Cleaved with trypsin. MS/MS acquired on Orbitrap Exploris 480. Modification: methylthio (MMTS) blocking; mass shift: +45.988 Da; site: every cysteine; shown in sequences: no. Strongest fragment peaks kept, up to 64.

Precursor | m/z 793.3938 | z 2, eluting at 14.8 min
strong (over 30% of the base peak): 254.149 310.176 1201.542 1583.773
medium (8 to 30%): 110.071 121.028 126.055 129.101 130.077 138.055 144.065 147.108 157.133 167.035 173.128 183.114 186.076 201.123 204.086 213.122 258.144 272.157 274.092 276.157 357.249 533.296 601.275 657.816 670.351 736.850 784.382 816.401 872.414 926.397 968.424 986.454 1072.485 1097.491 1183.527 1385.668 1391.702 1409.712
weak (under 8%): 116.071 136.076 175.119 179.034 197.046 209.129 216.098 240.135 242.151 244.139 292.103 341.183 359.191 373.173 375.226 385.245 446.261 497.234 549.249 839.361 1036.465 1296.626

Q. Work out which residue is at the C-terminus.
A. K (lysine).

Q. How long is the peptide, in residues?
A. Peptide length = 15 residues.

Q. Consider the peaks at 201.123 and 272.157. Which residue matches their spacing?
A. The distance between the peaks is 71.034, which fits the residue mass of alanine (A), 71.037.

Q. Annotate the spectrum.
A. {"y2+": 276.157, "y3+": 375.226, "y4+": 446.261, "y5+": 533.296, "y6+": 670.351, "y8+": 872.414, "y9+": 986.454, "y11+": 1201.542, "y11++": 601.275, "y12++": 657.816, "y13+": 1385.668, "y14++": 736.850, "b2+": 201.123, "b3+": 272.157, "b4+": 385.245, "y1-H2O+": 129.101, "y2-H2O+": 258.144, "y10-NH3+": 1097.491, "y10-NH3++": 549.249, "y11-H2O+": 1183.527, "y12-H2O+": 1296.626, "b2-H2O+": 183.114, "b3-H2O+": 254.149, "b10-NH3+": 1036.465, "a2+": 173.128, "a4+": 357.249, "precursor-H2O++": 784.382, "int SQ": 216.098, "int SAIS": 359.191, "immonium H": 110.071}

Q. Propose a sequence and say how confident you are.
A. LSAISQNSDHSAVEK, 0.99

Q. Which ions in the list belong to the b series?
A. b2, b3 and b4.

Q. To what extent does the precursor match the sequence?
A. Error -0.8 ppm vs. calculated m/z 793.3945.

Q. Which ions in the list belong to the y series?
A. y2, y3, y4, y5, y6, y8, y9, y11, y12, y13 and y14.